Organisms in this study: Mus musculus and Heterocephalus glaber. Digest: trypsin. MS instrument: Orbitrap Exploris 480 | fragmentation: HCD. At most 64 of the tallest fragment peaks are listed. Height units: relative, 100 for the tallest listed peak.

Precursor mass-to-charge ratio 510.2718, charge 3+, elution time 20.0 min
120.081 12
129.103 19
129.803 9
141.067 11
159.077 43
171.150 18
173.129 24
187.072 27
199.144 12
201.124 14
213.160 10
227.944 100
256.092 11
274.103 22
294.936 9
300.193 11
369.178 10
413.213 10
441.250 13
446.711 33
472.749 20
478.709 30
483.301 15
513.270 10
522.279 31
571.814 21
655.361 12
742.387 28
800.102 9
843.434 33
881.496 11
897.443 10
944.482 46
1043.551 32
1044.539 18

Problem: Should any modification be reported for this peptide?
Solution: The answer is no.

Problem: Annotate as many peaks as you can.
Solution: 129.103: y1-H2O, 159.077: a2, 171.150: internal-VV-CO, 187.072: b2, 199.144: internal-VV, 201.124: y2-NH3, 213.160: internal-LV, 256.092: b3-H2O, 274.103: b3, 300.193: internal-SLV, 369.178: b4-H2O, 413.213: y8-H2O²⁺, 472.749: y9²⁺, 483.301: y4, 513.270: y10-H2O²⁺, 522.279: y10²⁺, 571.814: y11²⁺, 742.387: y7, 843.434: y8, 944.482: y9, 1043.551: y10

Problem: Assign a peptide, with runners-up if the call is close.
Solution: DASLVVTTSGDHKAK, very strong

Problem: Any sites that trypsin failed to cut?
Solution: The sequence shows 1: after K13.

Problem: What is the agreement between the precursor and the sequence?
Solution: Since the calculated m/z is 510.2704, the error works out to +2.8 ppm.